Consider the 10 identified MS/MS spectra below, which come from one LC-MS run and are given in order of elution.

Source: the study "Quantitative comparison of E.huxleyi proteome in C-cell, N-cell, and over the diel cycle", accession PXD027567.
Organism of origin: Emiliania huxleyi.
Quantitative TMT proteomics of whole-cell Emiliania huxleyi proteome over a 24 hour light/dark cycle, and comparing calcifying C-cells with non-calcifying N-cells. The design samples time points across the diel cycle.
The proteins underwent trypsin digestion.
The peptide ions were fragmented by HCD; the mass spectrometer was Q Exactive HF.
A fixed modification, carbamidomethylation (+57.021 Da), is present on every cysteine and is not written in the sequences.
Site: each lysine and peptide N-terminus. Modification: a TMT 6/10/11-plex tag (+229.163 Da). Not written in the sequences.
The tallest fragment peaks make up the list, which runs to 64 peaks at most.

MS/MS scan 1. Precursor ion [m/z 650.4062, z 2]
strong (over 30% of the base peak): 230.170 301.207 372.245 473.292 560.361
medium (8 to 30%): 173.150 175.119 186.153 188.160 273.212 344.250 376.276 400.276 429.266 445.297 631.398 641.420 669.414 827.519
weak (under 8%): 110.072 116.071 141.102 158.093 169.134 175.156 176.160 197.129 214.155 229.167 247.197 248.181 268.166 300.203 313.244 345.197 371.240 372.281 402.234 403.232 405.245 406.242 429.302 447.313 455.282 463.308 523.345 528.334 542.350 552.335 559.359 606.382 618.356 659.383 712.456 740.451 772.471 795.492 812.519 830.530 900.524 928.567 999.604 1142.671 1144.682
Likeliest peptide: AATPVAPSK [secure, 99%]
Chemical formula: C53[13C]8H104N12[15N]2O16 | Calculated monoisotopic mass: 1298.7964 Da
Marked peaks: 169.134 (PV-CO internal) | 197.129 (PV internal) | 230.170 (tag ion) | 268.166 (PVA internal) | 273.212 (a1) | 301.207 (b1) | 344.250 (a2) | 372.245 (b2) | 376.276 (y1) | 445.297 (a3) | 455.282 (b3-H2O) | 463.308 (y2) | 473.292 (b3) | 542.350 (y3-H2O) | 552.335 (b4-H2O) | 560.361 (y3) | 631.398 (y4) | 641.420 (a5) | 669.414 (b5) | 712.456 (y5-H2O) | 740.451 (b6) | 827.519 (y6) | 928.567 (y7) | 999.604 (y8)

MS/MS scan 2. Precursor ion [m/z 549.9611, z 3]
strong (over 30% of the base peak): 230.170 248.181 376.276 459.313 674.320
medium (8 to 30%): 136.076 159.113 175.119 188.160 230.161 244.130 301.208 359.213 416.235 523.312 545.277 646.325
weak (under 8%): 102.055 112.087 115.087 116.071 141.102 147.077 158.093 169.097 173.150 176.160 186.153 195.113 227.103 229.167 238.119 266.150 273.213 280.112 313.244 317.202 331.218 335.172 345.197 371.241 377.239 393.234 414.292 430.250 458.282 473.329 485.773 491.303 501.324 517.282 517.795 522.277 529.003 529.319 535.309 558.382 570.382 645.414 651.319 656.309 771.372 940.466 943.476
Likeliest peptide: EGEEPPASVM(+15.99)K [secure, 99%]
Chemical formula: C65[13C]8H120N14[15N]2O24S | Calculated monoisotopic mass: 1646.8591 Da
Marked peaks: 102.055 (imm E) | 230.170 (tag ion) | 266.150 (PPA internal) | 331.218 (a1) | 359.213 (b1) | 376.276 (y1) | 416.235 (b2) | 430.250 (y6-H2O 2+) | 459.313 (y2-CH4SO) | 517.282 (a3) | 523.312 (y2) | 545.277 (b3) | 558.382 (y3-CH4SO) | 645.414 (y4-CH4SO) | 646.325 (a4) | 656.309 (b4-H2O) | 674.320 (b4) | 771.372 (b5)

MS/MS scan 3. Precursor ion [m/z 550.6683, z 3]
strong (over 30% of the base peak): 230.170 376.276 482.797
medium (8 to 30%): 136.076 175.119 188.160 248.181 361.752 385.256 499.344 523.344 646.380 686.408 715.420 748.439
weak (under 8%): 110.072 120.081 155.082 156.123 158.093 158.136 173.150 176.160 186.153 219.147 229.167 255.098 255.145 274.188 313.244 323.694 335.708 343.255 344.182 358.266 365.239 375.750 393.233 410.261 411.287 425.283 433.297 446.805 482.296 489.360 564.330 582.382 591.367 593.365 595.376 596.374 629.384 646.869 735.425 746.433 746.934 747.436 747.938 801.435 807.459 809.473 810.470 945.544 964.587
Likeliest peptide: YKVDYFK [secure, 99%]
Chemical formula: C72[13C]12H127N12[15N]3O18 | Calculated monoisotopic mass: 1648.9797 Da
Marked peaks: 120.081 (imm F) | 136.076 (imm Y) | 230.170 (tag ion) | 358.266 (y1-H2O) | 365.239 (a1) | 375.750 (b2 2+) | 376.276 (y1) | 393.233 (b1) | 425.283 (b3 2+) | 482.797 (b4 2+) | 523.344 (y2) | 564.330 (b5 2+) | 629.384 (y6 2+) | 686.408 (y3) | 735.425 (KVDY internal) | 801.435 (y4) | 964.587 (b4)

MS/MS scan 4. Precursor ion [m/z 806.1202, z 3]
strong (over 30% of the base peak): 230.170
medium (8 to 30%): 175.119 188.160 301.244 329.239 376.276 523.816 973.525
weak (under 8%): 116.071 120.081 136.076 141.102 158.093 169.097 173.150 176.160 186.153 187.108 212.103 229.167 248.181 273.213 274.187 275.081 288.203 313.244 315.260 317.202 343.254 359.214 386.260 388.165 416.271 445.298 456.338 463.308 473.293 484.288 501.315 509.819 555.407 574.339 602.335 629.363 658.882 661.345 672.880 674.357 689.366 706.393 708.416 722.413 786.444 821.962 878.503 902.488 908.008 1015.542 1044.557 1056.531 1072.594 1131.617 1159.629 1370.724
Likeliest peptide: VSGESKPNSVAGAICNIVR [secure, 99%]
Chemical formula: C97[13C]8H180N28[15N]2O32S | Calculated monoisotopic mass: 2415.3310 Da
Marked peaks: 158.093 (y1-NH3) | 169.097 (SV-H2O internal) | 175.119 (y1) | 187.108 (SV internal) | 212.103 (PN internal) | 230.170 (tag ion) | 274.187 (y2) | 275.081 (CN internal) | 301.244 (a1) | 329.239 (b1) | 388.165 (ICN internal) | 416.271 (b2) | 445.298 (a3) | 473.293 (b3) | 484.288 (y4-NH3) | 501.315 (y4) | 523.816 (b6 2+) | 574.339 (a4) | 602.335 (b4) | 629.363 (b8 2+) | 661.345 (y5) | 672.880 (b9 2+) | 689.366 (b5) | 722.413 (b10 2+) | 786.444 (b12 2+) | 821.962 (b13 2+) | 878.503 (b14 2+) | 902.488 (y8) | 908.008 (y15 2+) | 973.525 (y9) | 1015.542 (b16 2+) | 1044.557 (y18 2+) | 1072.594 (y10) | 1159.629 (y11) | 1370.724 (y13)

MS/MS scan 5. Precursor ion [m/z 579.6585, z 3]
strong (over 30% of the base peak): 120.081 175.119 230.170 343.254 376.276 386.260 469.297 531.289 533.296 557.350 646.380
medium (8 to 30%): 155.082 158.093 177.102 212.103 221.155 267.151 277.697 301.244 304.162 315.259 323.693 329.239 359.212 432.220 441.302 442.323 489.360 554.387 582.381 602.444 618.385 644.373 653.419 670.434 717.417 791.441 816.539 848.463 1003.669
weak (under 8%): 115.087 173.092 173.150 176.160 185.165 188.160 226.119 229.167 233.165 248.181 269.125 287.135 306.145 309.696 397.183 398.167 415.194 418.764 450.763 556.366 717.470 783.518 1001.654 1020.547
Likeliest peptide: VGM(+15.99)LAATGFLVQER [secure, 99%]
Chemical formula: C74[13C]4H130N19[15N]O22S | Calculated monoisotopic mass: 1735.9494 Da
Marked peaks: 120.081 (imm F) | 155.082 (AT-H2O internal) | 158.093 (y1-NH3) | 173.092 (AT internal) | 175.119 (y1) | 230.170 (tag ion) | 287.135 (y2-NH3) | 301.244 (a1) | 304.162 (y2) | 306.145 (TGF internal) | 329.239 (b1) | 386.260 (b2) | 415.194 (y3-NH3) | 432.220 (y3) | 469.297 (b3-CH4SO) | 531.289 (y4) | 533.296 (b3) | 582.381 (b4-CH4SO) | 618.385 (a4) | 644.373 (y5) | 646.380 (b4) | 653.419 (b5-CH4SO) | 717.417 (b5) | 791.441 (y6) | 848.463 (y7) | 1020.547 (y9)

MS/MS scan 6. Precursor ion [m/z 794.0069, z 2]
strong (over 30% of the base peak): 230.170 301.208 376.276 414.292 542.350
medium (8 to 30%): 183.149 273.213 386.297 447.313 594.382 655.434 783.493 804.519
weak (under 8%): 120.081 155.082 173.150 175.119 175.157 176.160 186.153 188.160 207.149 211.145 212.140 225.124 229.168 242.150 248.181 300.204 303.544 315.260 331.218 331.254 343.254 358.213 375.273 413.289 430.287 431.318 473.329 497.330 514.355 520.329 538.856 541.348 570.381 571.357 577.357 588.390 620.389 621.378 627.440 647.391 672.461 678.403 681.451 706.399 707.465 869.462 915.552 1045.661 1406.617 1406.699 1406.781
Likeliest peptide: AIQLQPIFAK [secure, 99%]
Chemical formula: C70[13C]8H129N15[15N]2O17 | Calculated monoisotopic mass: 1585.9961 Da
Marked peaks: 120.081 (imm F) | 183.149 (PI-CO internal) | 211.145 (PI internal) | 230.170 (tag ion) | 242.150 (IQ internal) | 273.213 (a1) | 301.208 (b1) | 358.213 (PIF internal) | 376.276 (y1) | 386.297 (a2) | 414.292 (b2) | 430.287 (y2-NH3) | 447.313 (y2) | 514.355 (a3) | 542.350 (b3) | 577.357 (y3-NH3) | 594.382 (y3) | 627.440 (a4) | 655.434 (b4) | 707.465 (y4) | 783.493 (b5) | 804.519 (y5) | 915.552 (y6-NH3) | 1045.661 (y7)

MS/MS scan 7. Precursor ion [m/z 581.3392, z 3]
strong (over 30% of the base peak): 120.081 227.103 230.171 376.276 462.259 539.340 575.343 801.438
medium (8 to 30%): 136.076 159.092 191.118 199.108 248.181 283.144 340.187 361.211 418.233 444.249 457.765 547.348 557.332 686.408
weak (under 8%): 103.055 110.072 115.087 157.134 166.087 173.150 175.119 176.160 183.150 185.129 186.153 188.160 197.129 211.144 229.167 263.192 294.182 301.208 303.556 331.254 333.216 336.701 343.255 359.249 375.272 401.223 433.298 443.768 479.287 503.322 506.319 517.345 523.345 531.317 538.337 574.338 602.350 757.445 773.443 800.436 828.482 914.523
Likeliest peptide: MTIPELAAFYK [secure, 99%]
Chemical formula: C77[13C]8H134N14[15N]2O20S | Calculated monoisotopic mass: 1740.9890 Da
Marked peaks: 120.081 (imm F) | 136.076 (imm Y) | 157.134 (LA-CO internal) | 183.150 (IP-CO internal) | 185.129 (LA internal) | 199.108 (PE-CO internal) | 211.144 (IP internal) | 227.103 (PE internal) | 230.171 (tag ion) | 333.216 (a1) | 340.187 (IPE internal) | 359.249 (y1-NH3) | 361.211 (b1) | 376.276 (y1) | 444.249 (b2-H2O) | 462.259 (b2) | 539.340 (y2) | 547.348 (a3) | 557.332 (b3-H2O) | 575.343 (b3) | 686.408 (y3) | 757.445 (y4) | 773.443 (a5) | 801.438 (b5) | 828.482 (y5) | 914.523 (b6)

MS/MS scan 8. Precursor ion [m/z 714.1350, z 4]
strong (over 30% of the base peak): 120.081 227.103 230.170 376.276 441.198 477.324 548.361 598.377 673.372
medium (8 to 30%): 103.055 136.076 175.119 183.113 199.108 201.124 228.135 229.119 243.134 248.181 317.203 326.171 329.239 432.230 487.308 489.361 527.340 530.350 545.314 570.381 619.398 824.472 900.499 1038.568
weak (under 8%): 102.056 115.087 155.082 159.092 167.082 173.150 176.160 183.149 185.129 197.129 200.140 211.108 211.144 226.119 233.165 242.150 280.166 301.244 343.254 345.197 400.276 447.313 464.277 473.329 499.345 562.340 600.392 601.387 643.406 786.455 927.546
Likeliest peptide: DSLQINLQM(+15.99)SDEQVGAFLAATK [probable, 90%]
Chemical formula: C118[13C]8H207N29[15N]2O41S | Calculated monoisotopic mass: 2852.4996 Da
Marked peaks: 102.056 (imm E) | 120.081 (imm F) | 228.135 (VGA internal) | 230.170 (tag ion) | 317.203 (a1) | 345.197 (b1) | 376.276 (y1) | 432.230 (b2) | 477.324 (y2) | 530.350 (y3-H2O) | 545.314 (b3) | 548.361 (y3) | 601.387 (y4-H2O) | 619.398 (y4) | 673.372 (b4) | 786.455 (b5) | 900.499 (b6)

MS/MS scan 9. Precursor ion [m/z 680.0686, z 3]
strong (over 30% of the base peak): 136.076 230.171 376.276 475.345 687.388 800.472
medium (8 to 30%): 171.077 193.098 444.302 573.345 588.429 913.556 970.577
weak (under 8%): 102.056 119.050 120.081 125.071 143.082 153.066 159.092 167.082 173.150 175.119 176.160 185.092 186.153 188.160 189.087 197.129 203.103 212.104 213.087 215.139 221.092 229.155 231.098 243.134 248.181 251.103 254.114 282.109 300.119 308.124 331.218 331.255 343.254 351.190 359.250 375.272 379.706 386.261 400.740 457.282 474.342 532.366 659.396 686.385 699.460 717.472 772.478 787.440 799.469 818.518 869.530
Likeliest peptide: TIENLIGYSTELVK [secure, 99%]
Chemical formula: C87[13C]8H158N18[15N]2O28 | Calculated monoisotopic mass: 2037.1764 Da
Marked peaks: 102.056 (imm E) | 136.076 (imm Y) | 171.077 (ST-H2O internal) | 189.087 (ST internal) | 193.098 (GY-CO internal) | 203.103 (TE-CO internal) | 213.087 (TE-H2O internal) | 215.139 (IE-CO internal) | 221.092 (GY internal) | 230.171 (tag ion) | 231.098 (TE internal) | 243.134 (IE internal) | 251.103 (YS internal) | 308.124 (GYS internal) | 331.218 (b1) | 359.250 (y1-NH3) | 376.276 (y1) | 444.302 (b2) | 475.345 (y2) | 573.345 (b3) | 588.429 (y3) | 659.396 (a4) | 687.388 (b4) | 699.460 (y4-H2O) | 717.472 (y4) | 772.478 (a5) | 800.472 (b5) | 818.518 (y5) | 913.556 (b6) | 970.577 (b7)

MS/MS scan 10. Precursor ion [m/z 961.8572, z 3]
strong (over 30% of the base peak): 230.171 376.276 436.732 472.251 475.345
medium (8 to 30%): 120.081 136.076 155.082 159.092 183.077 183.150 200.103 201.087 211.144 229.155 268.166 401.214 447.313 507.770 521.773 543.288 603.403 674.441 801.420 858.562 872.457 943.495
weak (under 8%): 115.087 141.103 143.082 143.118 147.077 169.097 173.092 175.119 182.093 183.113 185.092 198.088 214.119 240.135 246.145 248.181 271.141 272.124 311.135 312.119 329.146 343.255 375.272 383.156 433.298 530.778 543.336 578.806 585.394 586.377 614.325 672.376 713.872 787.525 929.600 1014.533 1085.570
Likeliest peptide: IAEEEAAAAAAQAEAEAQAALAQVK [secure, 99%]
Chemical formula: C118[13C]8H209N31[15N]2O43 | Calculated monoisotopic mass: 2882.5391 Da
Marked peaks: 214.119 (AAA internal) | 230.171 (tag ion) | 271.141 (AAQ internal) | 272.124 (EAA internal) | 311.135 (QAE-H2O internal) | 329.146 (QAE internal) | 343.255 (b1) | 376.276 (y1) | 475.345 (y2) | 543.336 (b3) | 585.394 (y3-H2O) | 586.377 (y3-NH3) | 603.403 (y3) | 672.376 (b4) | 674.441 (y4) | 787.525 (y5) | 801.420 (b5) | 858.562 (y6) | 872.457 (b6) | 929.600 (y7) | 943.495 (b7) | 1014.533 (b8) | 1085.570 (b9)